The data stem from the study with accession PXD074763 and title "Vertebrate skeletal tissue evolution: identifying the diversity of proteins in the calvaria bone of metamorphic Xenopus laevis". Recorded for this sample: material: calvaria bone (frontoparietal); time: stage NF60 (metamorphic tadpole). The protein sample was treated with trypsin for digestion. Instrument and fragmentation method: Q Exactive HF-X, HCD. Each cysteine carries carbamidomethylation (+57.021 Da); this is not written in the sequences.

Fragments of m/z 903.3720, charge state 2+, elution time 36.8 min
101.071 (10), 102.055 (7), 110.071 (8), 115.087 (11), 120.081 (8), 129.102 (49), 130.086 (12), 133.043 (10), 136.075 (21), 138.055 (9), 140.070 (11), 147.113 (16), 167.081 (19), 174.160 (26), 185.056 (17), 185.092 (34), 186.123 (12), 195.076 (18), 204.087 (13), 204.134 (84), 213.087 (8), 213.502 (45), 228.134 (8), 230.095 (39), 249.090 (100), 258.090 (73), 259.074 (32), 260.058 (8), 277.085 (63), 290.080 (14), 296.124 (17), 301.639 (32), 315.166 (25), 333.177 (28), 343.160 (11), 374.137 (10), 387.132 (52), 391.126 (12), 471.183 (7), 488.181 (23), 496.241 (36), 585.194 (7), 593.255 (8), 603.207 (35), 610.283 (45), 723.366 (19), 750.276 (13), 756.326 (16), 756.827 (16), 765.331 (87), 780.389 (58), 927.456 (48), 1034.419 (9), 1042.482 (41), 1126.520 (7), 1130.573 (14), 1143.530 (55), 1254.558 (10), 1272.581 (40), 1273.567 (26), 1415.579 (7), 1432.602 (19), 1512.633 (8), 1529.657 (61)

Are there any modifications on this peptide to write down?
Yes (oxidation on M1).

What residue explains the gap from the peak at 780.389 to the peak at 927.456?
The difference is 147.067, which corresponds to phenylalanine (F), residue mass 147.068.

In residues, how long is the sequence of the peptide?
It contains 15 residues.

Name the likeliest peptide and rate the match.
M[+15.9949]EPCETDFGLNYEGK 0.99

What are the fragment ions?
147.11 [y1]; 204.13 [y2]; 333.18 [y3]; 496.24 [y4]; 610.28 [y5]; 723.37 [y6]; 780.39 [y7]; 927.46 [y8]; 1042.48 [y9]; 1143.53 [y10]; 1272.58 [y11]; 1432.60 [y12]; 1529.66 [y13]; 765.33 [y13²⁺]; 277.09 [b2]; 374.14 [b3]; 129.10 [y1-H2O]; 130.09 [y1-NH3]; 186.12 [y2-H2O]; 315.17 [y3-H2O]; 593.26 [y5-NH3]; 1254.56 [y11-H2O]; 1415.58 [y12-NH3]; 1512.63 [y13-NH3]; 756.33 [y13-H2O²⁺]; 213.09 [b2-CH4SO]; 259.07 [b2-H2O]; 249.09 [a2]; 228.13 [int(LN)]; 230.10 [int(PC-CO)]; 258.09 [int(PC)]; 290.08 [int(CE)]; 387.13 [int(EPC)]; 391.13 [int(CET)]; 488.18 [int(PCET)]; 603.21 [int(PCETD)]; 750.28 [int(PCETDF)]; 102.06 [imm(E)]; 120.08 [imm(F)]; 133.04 [imm(C(cam))]; 136.08 [imm(Y)]; 756.83 [y13-H2O²⁺+i]

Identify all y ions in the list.
y1, y2, y3, y4, y5, y6, y7, y8, y9, y10, y11, y12 and y13.

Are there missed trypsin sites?
Zero missed sites.